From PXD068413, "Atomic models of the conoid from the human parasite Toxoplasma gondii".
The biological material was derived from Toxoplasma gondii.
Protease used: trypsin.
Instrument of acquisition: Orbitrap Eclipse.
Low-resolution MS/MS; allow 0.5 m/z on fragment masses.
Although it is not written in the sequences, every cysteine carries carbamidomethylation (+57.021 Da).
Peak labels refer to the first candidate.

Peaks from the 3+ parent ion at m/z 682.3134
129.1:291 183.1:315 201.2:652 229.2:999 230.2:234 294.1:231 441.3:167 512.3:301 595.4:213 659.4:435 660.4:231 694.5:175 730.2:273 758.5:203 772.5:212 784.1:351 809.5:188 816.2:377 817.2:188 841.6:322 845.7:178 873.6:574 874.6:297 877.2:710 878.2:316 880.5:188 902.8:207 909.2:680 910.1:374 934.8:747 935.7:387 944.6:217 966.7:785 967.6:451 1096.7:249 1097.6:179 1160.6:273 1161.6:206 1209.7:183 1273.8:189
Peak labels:
294.1 y2
441.3 y3
512.3 y4
659.4 y5
758.5 y6
944.6 y8
1160.6 y10
1273.8 y11
730.2 y13(2+)
816.2 y15(2+)
909.2 y17(2+)
966.7 y18(2+)
229.2 b2
772.5 b8
129.1 y1-H2O
201.2 a2
873.6 y7 or y16(2+)
660.4 y5 13C
1161.6 y10 13C
Proposed sequence: IDADGDGKLSEADVM[Oxidation]AFM[Oxidation]K (firm)
Monoisotopic mass: 2043.9129 Da
Share of listed intensity explained: 53%
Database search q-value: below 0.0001
Organism: Toxoplasma gondii
Observed mass: 2043.918 Da